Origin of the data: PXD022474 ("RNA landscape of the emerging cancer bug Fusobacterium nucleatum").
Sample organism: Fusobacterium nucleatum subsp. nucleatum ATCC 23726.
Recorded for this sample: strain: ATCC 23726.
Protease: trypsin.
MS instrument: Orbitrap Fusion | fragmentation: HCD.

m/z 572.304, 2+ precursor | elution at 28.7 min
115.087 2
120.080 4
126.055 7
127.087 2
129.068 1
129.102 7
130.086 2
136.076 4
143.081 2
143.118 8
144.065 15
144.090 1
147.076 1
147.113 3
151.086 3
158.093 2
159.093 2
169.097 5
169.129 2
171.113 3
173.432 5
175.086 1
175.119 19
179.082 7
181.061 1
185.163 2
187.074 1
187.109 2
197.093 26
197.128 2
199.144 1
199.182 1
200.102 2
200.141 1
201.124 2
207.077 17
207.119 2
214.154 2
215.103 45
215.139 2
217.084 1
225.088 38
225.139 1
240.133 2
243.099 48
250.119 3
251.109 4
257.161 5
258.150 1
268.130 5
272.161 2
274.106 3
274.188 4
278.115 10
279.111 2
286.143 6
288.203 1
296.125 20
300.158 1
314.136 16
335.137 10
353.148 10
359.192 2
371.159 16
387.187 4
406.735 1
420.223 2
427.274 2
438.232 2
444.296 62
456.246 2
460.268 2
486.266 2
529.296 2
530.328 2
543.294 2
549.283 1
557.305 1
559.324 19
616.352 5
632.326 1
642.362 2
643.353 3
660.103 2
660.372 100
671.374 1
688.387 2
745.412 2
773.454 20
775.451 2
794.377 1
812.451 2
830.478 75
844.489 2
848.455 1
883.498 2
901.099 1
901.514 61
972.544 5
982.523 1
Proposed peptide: [+42.0106]-EAAGITDGLVR 80%; else another sequence or form 20%
Neutral mass: 1142.593 Da
Annotation: internal AA-CO = 115.087, internal AG = 129.068, internal AA = 143.081, internal GI-CO = 143.118, a_1 = 144.065, y_1-NH3 = 158.093, internal GI = 171.113, y_1 = 175.119, internal IT-H2O = 197.128, internal AAG = 200.102, a_2 = 215.103, internal IT = 215.139, internal TD = 217.084, b_2-H2O = 225.088, b_2 = 243.099, y_2-NH3 = 257.161, internal GIT = 272.161, internal TDG = 274.106, y_2 = 274.188, a_3 = 286.143, b_3-H2O = 296.125, b_3 = 314.136, b_4-H2O = 353.148, b_4 = 371.159, internal GITD = 387.187, y_8-H2O++ = 406.735, y_4-NH3 = 427.274, y_4 = 444.296, y_5 = 559.324, y_6-H2O = 642.362, y_6 = 660.372, y_7 = 773.454, y_8 = 830.478, y_9-H2O = 883.498, y_9 = 901.514, y_10 = 972.544